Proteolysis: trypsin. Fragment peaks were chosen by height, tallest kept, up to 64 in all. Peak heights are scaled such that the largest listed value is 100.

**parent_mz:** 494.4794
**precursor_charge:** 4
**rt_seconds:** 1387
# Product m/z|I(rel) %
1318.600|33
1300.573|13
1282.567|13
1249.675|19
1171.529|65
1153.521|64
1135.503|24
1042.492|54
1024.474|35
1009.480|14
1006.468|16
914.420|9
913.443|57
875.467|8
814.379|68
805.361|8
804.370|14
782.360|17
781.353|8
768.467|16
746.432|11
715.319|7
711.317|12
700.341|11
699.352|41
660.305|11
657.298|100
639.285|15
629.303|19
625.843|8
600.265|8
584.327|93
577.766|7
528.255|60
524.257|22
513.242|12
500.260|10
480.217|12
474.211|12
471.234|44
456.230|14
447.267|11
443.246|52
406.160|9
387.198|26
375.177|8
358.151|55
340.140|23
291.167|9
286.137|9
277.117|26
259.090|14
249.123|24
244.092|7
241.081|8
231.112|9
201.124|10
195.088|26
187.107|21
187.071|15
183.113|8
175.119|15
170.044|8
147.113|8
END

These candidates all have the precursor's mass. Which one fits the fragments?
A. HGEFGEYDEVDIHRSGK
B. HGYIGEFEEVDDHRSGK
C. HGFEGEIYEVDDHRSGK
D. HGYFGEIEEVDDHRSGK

B, namely HGYIGEFEEVDDHRSGK. Count of matched b and y ions: 5 for A, 16 for B, 9 for C and 12 for D.

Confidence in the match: high
Annotated peaks: 147.113: y1; 187.071: internal GE; 187.107: y2-NH3; 195.088: b2; 241.081: internal EE-H2O; 249.123: internal EF-CO; 259.090: internal EE; 277.117: internal EF; 291.167: y3; 340.140: b3-H2O; 358.151: b3; 406.160: internal EFE; 447.267: y4; 471.234: b4; 500.260: a5; 528.255: b5; 584.327: y5; 629.303: a6; 639.285: b6-H2O; 657.298: b6; 699.352: y6; 715.319: y12-H2O²⁺; 804.370: b7; 814.379: y7; 913.443: y8; 1024.474: y9-H2O; 1042.492: y9; 1153.521: y10-H2O; 1171.529: y10; 1318.600: y11